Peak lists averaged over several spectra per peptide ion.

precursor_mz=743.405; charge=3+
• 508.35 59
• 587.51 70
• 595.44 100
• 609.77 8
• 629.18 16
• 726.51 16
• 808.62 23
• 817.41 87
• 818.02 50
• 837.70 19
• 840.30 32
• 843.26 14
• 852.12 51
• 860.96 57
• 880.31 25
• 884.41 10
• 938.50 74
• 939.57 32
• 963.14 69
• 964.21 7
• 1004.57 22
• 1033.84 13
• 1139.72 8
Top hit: [+304.2054]-DAGEYLHTVTLESGK[+304.2054]
Probability correct: 90%
Mods: an iTRAQ 8-plex tag on the N-terminus and an iTRAQ 8-plex tag on K15
Elemental formula: C84[13C]14H158N24[15N]2O32
Explained intensity: 73%
Protein match: Ribonuclease TUDOR 2 (TSN2, Q9FLT0)
Protein positions: 867-881
Order not fixed by the main ion series: D1-Y5, L6-V9, L11-E12, G14-K15
What each peak is: 508.35 -> y2; 587.51 -> b8-H2O++; 595.44 -> y3; 808.62 -> b12-H2O++; 817.41 -> b12++; 837.70 -> y5; 840.30 -> b5; 852.12 -> b13-H2O++; 860.96 -> b13++; 880.31 -> b14-H2O++; 938.50 -> y6; 939.57 -> y6 isotope

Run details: Species: Arabidopsis thaliana. Tandem mass spectra were obtained by CID. The fragment scans are low resolution (about ±0.5 m/z).